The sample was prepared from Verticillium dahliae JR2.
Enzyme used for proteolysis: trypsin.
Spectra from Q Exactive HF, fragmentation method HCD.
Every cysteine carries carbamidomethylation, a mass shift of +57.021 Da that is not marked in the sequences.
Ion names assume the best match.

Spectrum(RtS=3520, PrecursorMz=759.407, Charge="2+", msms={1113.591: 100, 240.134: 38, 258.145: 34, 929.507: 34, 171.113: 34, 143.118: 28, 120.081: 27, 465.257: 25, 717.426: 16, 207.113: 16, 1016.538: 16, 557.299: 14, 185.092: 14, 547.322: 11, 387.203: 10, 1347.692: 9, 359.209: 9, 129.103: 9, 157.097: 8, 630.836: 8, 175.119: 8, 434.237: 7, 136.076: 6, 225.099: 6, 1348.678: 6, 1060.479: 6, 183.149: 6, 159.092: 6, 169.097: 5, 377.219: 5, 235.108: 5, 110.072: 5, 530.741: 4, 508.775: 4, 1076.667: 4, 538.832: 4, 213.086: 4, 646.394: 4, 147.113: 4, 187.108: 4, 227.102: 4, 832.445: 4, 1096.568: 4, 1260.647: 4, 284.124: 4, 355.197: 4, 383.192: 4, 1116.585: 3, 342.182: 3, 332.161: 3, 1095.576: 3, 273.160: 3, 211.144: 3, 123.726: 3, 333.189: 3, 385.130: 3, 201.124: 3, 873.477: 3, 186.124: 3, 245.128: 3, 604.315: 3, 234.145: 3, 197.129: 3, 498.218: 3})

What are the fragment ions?
175.119,y1 +R
333.189,y3 +AS
434.237,y4 +T
547.322,y5 +L
646.394,y6 +V
717.426,y7 +A
929.507,y9 +PD
465.257,y9²⁺
1016.538,y10 +S
508.775,y10²⁺
1113.591,y11 +P
557.299,y11²⁺
630.836,y12²⁺ +F
1347.692,y13 +S
171.113,b2 +AV
258.145,b3 +S
245.128,y2-NH3
1095.576,y11-H2O
1096.568,y11-NH3
240.134,b3-H2O
387.203,b4-H2O
143.118,a2
157.097,internal PS-CO
169.097,internal VS-H2O
185.092,internal PS
187.108,internal VS
207.113,internal SF-CO
213.086,internal PD
235.108,internal SF
284.124,internal PDA
332.161,internal SFP
383.192,internal PDAV
120.081,immonium F

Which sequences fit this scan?
AVSFPSPDAVLTASR (prob. 0.99)

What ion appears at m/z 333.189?
The peak at m/z 333.189 is assigned to y3, which represents the last 3 residues (ASR), charge 1+.